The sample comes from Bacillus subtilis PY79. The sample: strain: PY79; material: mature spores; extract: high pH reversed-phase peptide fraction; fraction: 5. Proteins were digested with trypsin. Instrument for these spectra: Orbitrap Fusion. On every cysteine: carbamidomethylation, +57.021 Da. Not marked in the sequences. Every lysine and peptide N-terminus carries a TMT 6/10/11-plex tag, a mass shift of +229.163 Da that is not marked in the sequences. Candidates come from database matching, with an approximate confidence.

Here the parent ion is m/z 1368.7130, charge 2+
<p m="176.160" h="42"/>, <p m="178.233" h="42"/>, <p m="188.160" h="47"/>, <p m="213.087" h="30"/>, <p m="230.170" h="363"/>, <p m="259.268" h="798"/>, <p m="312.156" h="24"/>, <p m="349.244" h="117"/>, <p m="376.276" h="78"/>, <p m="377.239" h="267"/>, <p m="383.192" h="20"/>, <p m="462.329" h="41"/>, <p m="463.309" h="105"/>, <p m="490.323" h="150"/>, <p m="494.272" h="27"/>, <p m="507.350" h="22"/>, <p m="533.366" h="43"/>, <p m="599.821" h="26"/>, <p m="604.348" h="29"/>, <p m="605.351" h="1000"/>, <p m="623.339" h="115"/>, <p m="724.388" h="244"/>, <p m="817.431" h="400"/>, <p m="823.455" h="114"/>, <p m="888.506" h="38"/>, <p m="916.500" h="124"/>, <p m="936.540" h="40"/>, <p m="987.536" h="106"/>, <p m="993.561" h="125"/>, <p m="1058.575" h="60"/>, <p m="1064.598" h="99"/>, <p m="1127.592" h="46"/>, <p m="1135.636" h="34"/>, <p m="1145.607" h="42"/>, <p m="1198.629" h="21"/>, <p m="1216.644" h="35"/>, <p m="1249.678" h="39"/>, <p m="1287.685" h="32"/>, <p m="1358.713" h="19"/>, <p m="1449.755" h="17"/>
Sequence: FLDPDVAASAAAENAAGLVTCSK
Confidence: 99%
Modified residues: only the fixed ones; Theoretical neutral mass: 2735.4206 Da; Precursor error: -3.3 ppm; Matched intensity: 79%; Cleavages seen: 21 of 22; Neutral mass: 2735.411 Da
Ions assigned:
| m/z | ion |
|---|---|
| 213.087 | int DP |
| 230.170 | intact tag |
| 312.156 | int PDV |
| 349.244 | a1 |
| 376.276 | y1 |
| 377.239 | b1 |
| 383.192 | int PDVA |
| 462.329 | a2 |
| 463.309 | y2 |
| 490.323 | b2 |
| 605.351 | b3 |
| 623.339 | y3 |
| 724.388 | y4 |
| 817.431 | b5 |
| 823.455 | y5 |
| 888.506 | a6 |
| 916.500 | b6 |
| 936.540 | y6 |
| 987.536 | b7 |
| 993.561 | y7 |
| 1058.575 | b8 |
| 1064.598 | y8 |
| 1127.592 | b9-H2O |
| 1135.636 | y9 |
| 1145.607 | b9 |
| 1198.629 | b10-H2O |
| 1216.644 | b10 |
| 1249.678 | y10 |
| 1287.685 | b11 |
| 1358.713 | b12 |
| 1449.755 | y12 |